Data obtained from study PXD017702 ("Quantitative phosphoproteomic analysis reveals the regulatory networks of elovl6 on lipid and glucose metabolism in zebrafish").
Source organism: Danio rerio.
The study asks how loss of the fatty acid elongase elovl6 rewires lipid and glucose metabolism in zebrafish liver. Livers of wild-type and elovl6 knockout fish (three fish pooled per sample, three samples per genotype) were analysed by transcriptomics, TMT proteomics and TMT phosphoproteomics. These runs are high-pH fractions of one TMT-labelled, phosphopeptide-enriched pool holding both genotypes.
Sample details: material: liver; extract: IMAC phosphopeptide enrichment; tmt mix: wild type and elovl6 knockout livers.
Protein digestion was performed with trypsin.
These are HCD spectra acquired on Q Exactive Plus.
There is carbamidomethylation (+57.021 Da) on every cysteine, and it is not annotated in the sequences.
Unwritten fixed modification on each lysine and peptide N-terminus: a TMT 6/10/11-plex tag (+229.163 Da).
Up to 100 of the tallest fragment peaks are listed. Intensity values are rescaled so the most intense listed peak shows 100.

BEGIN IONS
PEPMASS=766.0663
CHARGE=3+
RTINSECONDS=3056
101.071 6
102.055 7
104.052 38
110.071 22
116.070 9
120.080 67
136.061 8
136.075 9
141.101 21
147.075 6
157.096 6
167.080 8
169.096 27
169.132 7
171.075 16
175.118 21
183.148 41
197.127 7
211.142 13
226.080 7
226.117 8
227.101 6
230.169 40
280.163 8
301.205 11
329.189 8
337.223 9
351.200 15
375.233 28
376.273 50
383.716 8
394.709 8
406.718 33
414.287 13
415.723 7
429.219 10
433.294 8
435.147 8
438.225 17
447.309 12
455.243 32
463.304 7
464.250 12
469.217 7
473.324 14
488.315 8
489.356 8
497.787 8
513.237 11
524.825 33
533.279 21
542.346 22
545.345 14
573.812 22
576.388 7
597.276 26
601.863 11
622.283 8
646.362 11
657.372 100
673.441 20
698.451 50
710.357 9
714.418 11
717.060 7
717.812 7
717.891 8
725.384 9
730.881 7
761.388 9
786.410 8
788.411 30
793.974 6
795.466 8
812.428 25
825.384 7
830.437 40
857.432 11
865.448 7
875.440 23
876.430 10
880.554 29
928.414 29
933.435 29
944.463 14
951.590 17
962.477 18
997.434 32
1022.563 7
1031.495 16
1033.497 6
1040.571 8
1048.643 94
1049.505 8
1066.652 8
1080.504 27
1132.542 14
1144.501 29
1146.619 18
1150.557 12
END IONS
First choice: ALQDMSSSTPAIS(+79.97)PLLSIR
ID confidence: 0.99
Other contenders: none found
Elemental formula: C93[13C]4H168N24[15N]O34PS | Monoisotopic mass: 2295.1748 Da | Precursor mass error: +1.0 ppm | Bonds covered: 14 of 18 | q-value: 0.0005 | Protein match: Phosphatidylinositol 3,4,5-trisphosphate 5-phosphatase 2A (inppl1a, Q2I6J1) | Residues: 269-287 | Species: Danio rerio | Residues the ladder does not order: P10-I12, P14-L15, S17-I18
Peaks accounted for:
- y1 +R, 175.118
- y3 +SI, 375.233
- y4 +L, 488.315
- y6 +PL, 698.451
- y7 +S(+79.97), 865.448
- y10 +PAI, 1146.619
- y10++, 573.812
- b1 +A, 301.205
- b2 +L, 414.287
- b3 +Q, 542.346
- b4 +D, 657.372
- b5 +M, 788.411
- b6 +S, 875.440
- b7 +S, 962.477
- b8 +S, 1049.505
- b9 +T, 1150.557
- y8-H3PO4, 880.554
- y9-H3PO4, 951.590
- y10-H3PO4, 1048.643
- y10-H3PO4++, 524.825
- y17-NH3++, 933.435
- b6-H2O, 857.432
- b7-H2O, 944.463
- b8-H2O, 1031.495
- b9-H2O, 1132.542
- imm. Q, 101.071
- imm. M, 104.052
- intact tag, 230.169